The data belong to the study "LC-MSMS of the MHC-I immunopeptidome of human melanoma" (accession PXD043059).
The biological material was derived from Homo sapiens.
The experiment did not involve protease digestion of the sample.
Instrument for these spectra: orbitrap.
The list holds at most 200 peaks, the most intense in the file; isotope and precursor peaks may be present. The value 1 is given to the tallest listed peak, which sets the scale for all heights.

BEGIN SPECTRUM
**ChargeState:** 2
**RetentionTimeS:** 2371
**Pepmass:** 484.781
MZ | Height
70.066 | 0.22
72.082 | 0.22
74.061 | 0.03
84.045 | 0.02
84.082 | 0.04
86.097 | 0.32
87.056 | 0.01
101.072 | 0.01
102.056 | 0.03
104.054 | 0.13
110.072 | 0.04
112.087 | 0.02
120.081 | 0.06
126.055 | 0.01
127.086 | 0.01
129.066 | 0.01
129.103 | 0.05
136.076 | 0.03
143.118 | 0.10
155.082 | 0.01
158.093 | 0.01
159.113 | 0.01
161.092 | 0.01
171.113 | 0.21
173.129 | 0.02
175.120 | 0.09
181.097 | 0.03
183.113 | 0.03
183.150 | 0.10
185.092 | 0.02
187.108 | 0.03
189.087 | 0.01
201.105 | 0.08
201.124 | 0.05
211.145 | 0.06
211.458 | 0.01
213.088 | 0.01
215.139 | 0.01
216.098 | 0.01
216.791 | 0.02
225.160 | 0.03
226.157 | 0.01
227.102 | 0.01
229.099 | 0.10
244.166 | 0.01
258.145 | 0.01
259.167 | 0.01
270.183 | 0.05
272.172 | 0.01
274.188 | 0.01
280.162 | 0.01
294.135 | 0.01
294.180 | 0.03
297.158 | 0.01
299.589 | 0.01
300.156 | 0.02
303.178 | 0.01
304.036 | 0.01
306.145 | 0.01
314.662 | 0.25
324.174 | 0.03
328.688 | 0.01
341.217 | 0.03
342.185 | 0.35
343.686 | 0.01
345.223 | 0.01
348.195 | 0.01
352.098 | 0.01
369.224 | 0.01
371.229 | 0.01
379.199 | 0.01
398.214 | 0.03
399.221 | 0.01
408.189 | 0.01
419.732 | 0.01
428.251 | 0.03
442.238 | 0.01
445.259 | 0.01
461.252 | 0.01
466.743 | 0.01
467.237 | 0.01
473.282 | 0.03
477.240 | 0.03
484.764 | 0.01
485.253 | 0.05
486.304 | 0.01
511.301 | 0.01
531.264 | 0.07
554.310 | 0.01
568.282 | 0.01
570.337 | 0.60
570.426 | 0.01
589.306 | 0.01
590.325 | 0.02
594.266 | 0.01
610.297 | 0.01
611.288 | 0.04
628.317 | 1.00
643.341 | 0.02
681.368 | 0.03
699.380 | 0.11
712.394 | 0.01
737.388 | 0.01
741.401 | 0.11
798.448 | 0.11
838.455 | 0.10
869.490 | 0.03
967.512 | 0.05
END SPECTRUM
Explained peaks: 175.120 -> y1 +R, 274.188 -> y2 +V, 345.223 -> y3 +A, 473.282 -> y5 +GA, 570.337 -> y6 +P, 699.380 -> y7 +E, 798.448 -> y8 +V, 869.490 -> y9 +A, 171.113 -> b2 +VA, 270.183 -> b3 +V, 158.093 -> y1-NH3, 681.368 -> y7-H2O, 143.118 -> a2, 297.158 -> internal PGAA, 300.156 -> internal AVE, 70.066 -> immonium P, 72.082 -> immonium V, 84.045 -> immonium E-H2O, 102.056 -> immonium E, 112.087 -> immonium R-NH3
Suggested sequence: VAVEPGAAVR
Reliability: almost certain
PTMs: none
Chemical formula: C42H73N13O13
From protein: Large ribosomal subunit protein bL36m (MRPL36, Q9P0J6)
Protein's organism: Homo sapiens
Observed mass: 967.547 Da
Order taken from the database: G6-A7
Probably co-isolated: MPIPGGNQR, charge 2, m/z 485.25; its peaks: 229.099 -> b2, 303.178 -> y2, 342.185 -> b3, 531.264 -> y5, 628.317 -> y6, 741.401 -> y7, 838.455 -> y8